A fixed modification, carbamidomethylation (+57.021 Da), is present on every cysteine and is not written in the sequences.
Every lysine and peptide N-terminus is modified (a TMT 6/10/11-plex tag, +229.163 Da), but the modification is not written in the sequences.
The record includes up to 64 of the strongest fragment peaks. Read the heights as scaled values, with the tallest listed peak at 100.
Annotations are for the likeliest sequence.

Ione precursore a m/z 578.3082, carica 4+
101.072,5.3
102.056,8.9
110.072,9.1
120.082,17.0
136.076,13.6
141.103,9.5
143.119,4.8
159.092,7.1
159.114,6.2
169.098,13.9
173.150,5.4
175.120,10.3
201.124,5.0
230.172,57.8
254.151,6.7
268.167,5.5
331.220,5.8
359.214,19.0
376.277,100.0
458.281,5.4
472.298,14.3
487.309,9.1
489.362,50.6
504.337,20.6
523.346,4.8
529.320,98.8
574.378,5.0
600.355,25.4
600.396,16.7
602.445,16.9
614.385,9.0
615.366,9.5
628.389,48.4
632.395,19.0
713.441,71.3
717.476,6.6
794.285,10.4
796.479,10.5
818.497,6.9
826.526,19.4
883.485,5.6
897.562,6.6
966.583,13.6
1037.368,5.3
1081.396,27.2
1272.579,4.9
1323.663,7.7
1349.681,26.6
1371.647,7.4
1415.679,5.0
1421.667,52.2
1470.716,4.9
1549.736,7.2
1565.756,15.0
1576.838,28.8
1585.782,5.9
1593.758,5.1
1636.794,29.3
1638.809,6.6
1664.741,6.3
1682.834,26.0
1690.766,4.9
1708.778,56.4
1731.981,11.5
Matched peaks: y1 +K (376.277); y2 +L (489.362); y3 +I (602.445); y4 +D (717.476); y11 (1415.679); y13 +AV (1585.782); y14 +P (1682.834); b1 +E (359.214); b2 +L (472.298); b3 +G (529.320); b4 +V (628.389); b6 +PA (796.479); b12 (1421.667); b14 +AT (1593.758); b15 +D (1708.778); b15-18 (1690.766); a1 (331.220); a4 (600.396); a14 (1565.756); PA-28 internal (141.103); PA internal (169.098); GVP internal (254.151); VPA internal (268.167); Imm-E (102.056); intact tag (230.172)
Shortlist: {"ELGVPAVVGCGDATDILK and a calcium ion in place of two protons (+37.947 Da), position not fixed by the fragments": 0.90}
Taxon: Cupriavidus necator
Precursor neutral mass: 2309.204 Da

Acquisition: Derived from Cupriavidus necator H16. Sample details: strain: H16; material: cells. Proteins were proteolysed with trypsin. The instrument was Q Exactive. These are deconvoluted peaks, so an ion of higher charge, the precursor included, can appear at its 1+ m/z.